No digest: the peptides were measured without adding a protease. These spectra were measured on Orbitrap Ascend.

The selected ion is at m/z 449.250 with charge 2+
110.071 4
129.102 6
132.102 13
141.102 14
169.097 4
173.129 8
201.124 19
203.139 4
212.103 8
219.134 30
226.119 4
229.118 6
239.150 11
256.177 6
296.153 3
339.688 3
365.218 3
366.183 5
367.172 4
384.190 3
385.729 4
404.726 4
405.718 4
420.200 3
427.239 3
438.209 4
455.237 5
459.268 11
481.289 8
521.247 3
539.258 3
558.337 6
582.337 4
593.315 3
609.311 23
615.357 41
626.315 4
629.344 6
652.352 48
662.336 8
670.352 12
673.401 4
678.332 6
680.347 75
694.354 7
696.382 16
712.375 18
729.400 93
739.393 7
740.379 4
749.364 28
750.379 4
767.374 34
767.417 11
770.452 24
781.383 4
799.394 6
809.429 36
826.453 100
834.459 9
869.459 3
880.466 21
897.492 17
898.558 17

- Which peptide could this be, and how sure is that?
  APNGVRNGL
How sure: very strong

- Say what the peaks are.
  y1 at 132.102, a2 at 141.102, b2 at 169.097, int PN at 212.103, int VR at 256.177, int NGVR at 427.239, y4 at 459.268, y5 at 558.337, y6 at 615.357, y7-NH3 at 712.375, y7 at 729.400, b8-NH3 at 749.364, y8-NH3 at 809.429, y8 at 826.453, prec at 897.492

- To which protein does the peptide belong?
  Sphingosine-1-phosphate phosphatase 1 (SGPP1, Q9BX95), residues 85 to 93.

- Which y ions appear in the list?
  y1, y4, y5, y6, y7 and y8.